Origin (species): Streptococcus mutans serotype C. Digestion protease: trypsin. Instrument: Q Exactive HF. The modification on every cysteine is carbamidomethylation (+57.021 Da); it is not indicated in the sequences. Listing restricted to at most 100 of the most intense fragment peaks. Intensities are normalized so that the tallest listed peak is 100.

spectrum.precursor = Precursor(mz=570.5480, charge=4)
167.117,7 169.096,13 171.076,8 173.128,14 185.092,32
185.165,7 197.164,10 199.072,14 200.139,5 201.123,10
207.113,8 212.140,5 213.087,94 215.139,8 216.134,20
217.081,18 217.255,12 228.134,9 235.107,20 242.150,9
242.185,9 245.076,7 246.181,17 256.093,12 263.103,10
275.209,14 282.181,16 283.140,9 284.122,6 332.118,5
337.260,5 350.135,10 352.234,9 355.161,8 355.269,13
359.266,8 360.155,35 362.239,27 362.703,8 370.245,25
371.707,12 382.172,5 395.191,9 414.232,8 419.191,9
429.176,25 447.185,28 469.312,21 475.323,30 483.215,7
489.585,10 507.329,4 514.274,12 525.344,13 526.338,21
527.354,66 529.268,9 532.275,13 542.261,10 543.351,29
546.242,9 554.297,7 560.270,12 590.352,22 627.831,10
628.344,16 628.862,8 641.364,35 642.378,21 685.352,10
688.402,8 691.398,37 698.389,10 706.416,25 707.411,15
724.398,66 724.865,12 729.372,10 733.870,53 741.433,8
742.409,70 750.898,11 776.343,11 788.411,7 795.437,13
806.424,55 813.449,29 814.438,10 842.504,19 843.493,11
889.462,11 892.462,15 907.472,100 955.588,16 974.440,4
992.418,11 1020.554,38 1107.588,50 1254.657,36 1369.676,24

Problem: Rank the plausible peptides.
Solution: KLQVGDTAPDFSLTDTDLSKK
P(correct): 99%

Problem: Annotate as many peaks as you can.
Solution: int(AP) (169.096); int(SL-28) (173.128); int(PD-28) (185.092); int(DT-18) (199.072); int(QV-28) (200.139); int(SL) (201.123); int(FS-28) (207.113); int(PD) (213.087); int(LT) (215.139); int(SK) (216.134); int(DT) (217.081); int(QV) (228.134); int(FS) (235.107); int(LQ) (242.150); b2 (242.185); int(DF) (263.103); y2 (275.209); int(APD) (284.122); int(DFS) (350.135); b3-18 (352.234); int(PDF) (360.155); y3 (362.239); b7-18^2+ (362.703); b3 (370.245); b7^2+ (371.707); int(PDFS) (447.185); b4 (469.312); y4 (475.323); y13^3+ (489.585); b5 (526.338); y10^2+ (554.297); int(PDFSL) (560.270); y5 (590.352); y11^2+ (627.831); b6 (641.364); y12^2+ (685.352); y6 (691.398); b7-18 (724.398); y13-18^2+ (724.865); y13^2+ (733.870); b7 (742.409); y7-18 (788.411); b8-18 (795.437); y7 (806.424); b8 (813.449); y8-18 (889.462); y8 (907.472); y9 (1020.554); y10 (1107.588); y11 (1254.657); y12 (1369.676)

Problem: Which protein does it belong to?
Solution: Thiol peroxidase (tpx, Q8DUK3), residues 15 to 35.

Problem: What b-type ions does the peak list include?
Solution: b2, b3, b4, b5, b6, b7 and b8.